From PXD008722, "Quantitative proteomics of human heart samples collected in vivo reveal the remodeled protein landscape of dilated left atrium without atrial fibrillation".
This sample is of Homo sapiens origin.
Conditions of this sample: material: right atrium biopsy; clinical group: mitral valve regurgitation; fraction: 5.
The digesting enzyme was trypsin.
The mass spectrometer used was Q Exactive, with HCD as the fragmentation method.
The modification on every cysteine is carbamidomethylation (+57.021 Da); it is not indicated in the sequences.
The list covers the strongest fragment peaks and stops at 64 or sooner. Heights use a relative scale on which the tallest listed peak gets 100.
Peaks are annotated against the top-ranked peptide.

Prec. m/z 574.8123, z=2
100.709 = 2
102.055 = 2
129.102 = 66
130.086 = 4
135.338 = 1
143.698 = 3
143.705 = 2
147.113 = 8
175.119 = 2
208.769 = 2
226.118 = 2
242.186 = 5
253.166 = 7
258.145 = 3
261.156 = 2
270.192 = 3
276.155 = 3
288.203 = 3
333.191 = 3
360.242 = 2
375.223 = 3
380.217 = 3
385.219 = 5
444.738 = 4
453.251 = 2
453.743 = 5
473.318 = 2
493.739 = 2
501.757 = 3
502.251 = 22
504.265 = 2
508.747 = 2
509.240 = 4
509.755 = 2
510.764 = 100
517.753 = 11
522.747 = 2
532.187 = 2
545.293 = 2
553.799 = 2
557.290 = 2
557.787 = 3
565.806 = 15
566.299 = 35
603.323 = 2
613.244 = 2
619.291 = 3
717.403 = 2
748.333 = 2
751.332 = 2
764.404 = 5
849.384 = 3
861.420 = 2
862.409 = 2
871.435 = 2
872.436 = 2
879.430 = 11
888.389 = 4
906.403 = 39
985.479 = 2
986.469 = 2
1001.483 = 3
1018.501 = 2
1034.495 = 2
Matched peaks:
147.113	y1 +K
261.156	y2 +N
764.404	y6
879.430	y7 +D
270.192	b2 +IR
385.219	b3 +D
603.323	b5 +AF
380.217	b6²⁺ +R
444.738	b7²⁺ +E
501.757	b8²⁺ +N
129.102	y1-H2O
130.086	y1-NH3
861.420	y7-H2O
862.409	y7-NH3
1018.501	y8-NH3
509.755	y8-NH3²⁺
253.166	b2-NH3
871.435	b7-NH3
985.479	b8-NH3
565.806	precursor-H2O²⁺
566.299	precursor-NH3²⁺
102.055	immonium E
Sequence: IRDAFRENK
Confidence in the match: 99%
Mods: none; Theoretical neutral mass: 1147.6098 Da; Precursor mass error: +0.2 ppm; Backbone bonds with an ion: 6 of 8; Protein match: LYR motif-containing protein 4 (LYRM4, Q9HD34); Taxon: Homo sapiens; Precursor neutral mass: 1147.610 Da; Residues the ladder does not order: I1-R2, A4-F5
Likely interfering peptide: LKGTEDEVEK (2+), giving b2 242.186, y2 276.155, y3 375.223, y4 504.265, y5 619.291, y6 748.333, y7 849.384, b8 872.436, y8 906.403, b9 1001.483, y9 1034.495